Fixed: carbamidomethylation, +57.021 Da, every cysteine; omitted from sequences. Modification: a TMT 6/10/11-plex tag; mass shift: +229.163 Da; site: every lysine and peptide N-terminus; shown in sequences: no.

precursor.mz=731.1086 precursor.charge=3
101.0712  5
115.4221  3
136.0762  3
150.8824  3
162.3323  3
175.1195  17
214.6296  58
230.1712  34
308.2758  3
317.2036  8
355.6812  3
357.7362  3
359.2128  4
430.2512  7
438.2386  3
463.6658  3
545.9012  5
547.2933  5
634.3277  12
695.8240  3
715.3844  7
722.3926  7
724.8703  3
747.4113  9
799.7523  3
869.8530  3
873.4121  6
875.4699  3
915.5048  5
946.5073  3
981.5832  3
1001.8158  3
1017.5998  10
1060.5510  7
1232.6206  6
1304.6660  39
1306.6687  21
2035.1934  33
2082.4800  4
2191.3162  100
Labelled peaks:
545.9012 → y3++
359.2128 → b1
430.2512 → b2
873.4121 → b6
2191.3162 → p
101.0712 → imm(Q)
230.1712 → cleaved tag
Peptide: EAAEQDVEKKK
Est. probability: 0.90
Mods: only the fixed ones; Elemental formula: C85[13C]16H171N19[15N]4O29; Precursor error: +0.4 ppm; Explained intensity: 35%; Bond coverage: 4 of 10; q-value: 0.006; Observed mass: 2190.304 Da; Order taken from the database: A3-D6, V7-E8

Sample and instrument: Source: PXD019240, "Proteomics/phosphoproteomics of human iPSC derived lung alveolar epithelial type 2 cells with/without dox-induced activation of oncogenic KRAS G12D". Origin (species): Homo sapiens. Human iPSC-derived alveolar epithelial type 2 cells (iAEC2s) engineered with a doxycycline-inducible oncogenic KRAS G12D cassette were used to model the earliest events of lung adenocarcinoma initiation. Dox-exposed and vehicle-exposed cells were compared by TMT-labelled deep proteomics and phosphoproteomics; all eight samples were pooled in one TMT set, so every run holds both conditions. Sample details: strain: iPSC line with NKX2-1 GFP and SFTPC tdTomato reporters; material: iPSC-derived alveolar epithelial type 2 cells; genotype: doxycycline-inducible KRAS G12D in AAVS1; extract: whole proteome; tmt mix: doxycycline vs vehicle. Protein cleavage by trypsin. MS/MS acquired on Q Exactive HF-X. Multiply charged fragments may be listed at their singly charged m/z, since the data were charge-deconvoluted.